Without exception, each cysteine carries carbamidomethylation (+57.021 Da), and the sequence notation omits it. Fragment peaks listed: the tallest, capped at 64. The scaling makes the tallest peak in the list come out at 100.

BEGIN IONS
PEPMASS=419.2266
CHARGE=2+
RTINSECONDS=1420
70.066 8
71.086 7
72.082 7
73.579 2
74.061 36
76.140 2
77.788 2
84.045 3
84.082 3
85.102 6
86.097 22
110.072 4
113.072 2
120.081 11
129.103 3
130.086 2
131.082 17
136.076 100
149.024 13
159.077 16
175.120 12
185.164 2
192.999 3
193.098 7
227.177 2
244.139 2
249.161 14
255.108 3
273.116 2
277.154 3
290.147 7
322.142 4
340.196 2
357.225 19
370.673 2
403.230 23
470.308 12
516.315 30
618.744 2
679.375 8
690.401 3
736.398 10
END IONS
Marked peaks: {"175.120": "y1 +R", "290.147": "y2 +S(fo)", "403.230": "y3 +L", "516.315": "y4 +L", "679.375": "y5 +Y", "340.196": "y5 2+", "736.398": "y6 +G", "159.077": "b2 +TG", "322.142": "b3 +Y", "273.116": "y2-NH3", "74.061": "a1", "131.082": "a2", "227.177": "internal LL", "249.161": "internal YL-CO", "277.154": "internal YL", "86.097": "L/I immonium", "136.076": "Y immonium"}
Possible identities:
#1 TGYLLS(fo)R | strong, 90%
Mods: formylation on S6 | Elemental formula: C37H60N10O12 | Calculated monoisotopic mass: 836.4392 Da | Mass error: -0.7 ppm | Matched intensity: 70% | Bonds covered: 6 of 6 | Protein match: General stress protein FMN-binding split barrel domain-containing protein (SMACR_00802, A0A8S8ZZU6) | Position in protein: 109-115 | Taxon: Sordaria macrospora | Order not shown by the fragments: none

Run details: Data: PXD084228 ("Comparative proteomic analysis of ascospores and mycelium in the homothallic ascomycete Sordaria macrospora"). Sample origin: Sordaria macrospora. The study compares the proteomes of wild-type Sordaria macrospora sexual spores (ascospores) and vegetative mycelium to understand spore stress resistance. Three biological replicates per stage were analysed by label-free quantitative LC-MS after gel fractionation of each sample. Sample conditions: genotype: wild type; medium: SWG medium. Proteins were cut into peptides with trypsin. Acquisition details: instrument Q Exactive HF, fragmentation HCD.